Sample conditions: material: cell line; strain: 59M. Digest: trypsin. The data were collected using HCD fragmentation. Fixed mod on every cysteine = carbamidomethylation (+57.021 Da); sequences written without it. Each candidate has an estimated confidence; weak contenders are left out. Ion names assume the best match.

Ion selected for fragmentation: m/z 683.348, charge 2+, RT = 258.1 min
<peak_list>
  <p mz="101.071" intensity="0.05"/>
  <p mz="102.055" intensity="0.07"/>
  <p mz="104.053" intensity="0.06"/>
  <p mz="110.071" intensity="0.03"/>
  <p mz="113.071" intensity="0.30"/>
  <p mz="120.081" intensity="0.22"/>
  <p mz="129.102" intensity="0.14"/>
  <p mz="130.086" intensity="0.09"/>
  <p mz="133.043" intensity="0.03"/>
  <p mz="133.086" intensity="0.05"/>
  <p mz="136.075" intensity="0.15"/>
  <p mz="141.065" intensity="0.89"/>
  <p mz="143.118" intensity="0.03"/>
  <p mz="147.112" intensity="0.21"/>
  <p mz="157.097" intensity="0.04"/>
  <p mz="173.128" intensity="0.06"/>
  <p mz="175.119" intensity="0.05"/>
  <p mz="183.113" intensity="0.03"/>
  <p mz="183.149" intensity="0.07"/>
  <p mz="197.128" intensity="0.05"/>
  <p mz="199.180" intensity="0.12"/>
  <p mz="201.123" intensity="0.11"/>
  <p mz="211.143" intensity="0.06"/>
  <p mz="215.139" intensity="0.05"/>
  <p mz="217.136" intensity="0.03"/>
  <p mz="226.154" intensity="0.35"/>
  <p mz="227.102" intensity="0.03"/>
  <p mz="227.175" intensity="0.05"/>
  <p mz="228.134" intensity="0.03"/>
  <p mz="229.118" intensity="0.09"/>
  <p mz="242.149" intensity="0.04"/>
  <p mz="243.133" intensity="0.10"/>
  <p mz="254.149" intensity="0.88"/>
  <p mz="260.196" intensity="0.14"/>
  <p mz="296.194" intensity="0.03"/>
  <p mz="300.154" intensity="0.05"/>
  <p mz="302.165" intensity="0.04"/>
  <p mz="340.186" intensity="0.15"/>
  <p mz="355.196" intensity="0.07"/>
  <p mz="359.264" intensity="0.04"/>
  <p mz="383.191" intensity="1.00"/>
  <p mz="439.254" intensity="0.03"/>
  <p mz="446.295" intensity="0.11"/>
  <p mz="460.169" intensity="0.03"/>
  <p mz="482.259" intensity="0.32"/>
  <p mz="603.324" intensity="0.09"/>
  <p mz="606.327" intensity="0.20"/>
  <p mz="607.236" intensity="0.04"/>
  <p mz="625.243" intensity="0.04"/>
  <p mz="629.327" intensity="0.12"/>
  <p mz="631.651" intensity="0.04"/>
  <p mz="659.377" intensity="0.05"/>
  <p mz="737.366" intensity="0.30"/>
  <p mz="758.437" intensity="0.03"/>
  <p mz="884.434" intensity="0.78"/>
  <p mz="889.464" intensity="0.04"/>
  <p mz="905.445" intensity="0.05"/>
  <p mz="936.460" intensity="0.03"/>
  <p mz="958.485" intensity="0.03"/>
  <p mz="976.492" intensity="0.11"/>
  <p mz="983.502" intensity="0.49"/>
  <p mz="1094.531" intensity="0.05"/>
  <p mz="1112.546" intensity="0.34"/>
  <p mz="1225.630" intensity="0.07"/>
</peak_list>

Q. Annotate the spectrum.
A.
  147.112 y1 +K
  260.196 y2 +L
  359.264 y3 +V
  446.295 y4 +S
  606.327 y5 +C
  737.366 y6 +M
  884.434 y7 +F
  983.502 y8 +V
  1112.546 y9 +E
  1225.630 y10 +L
  141.065 b1 +(+43.01)-P
  254.149 b2 +L
  383.191 b3 +E
  482.259 b4 +V
  629.327 b5 +F
  129.102 y1-H2O
  130.086 y1-NH3
  1094.531 y9-H2O
  113.071 a1
  226.154 a2
  355.196 a3
  201.123 EV-CO internal
  215.139 LE-CO internal
  229.118 EV internal
  243.133 LE internal
  102.055 immonium E
  104.053 immonium M
  120.081 immonium F
  133.043 immonium C(cam)

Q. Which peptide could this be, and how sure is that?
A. (+43.01)-PLEVFMCSVLK
Estimated confidence: very high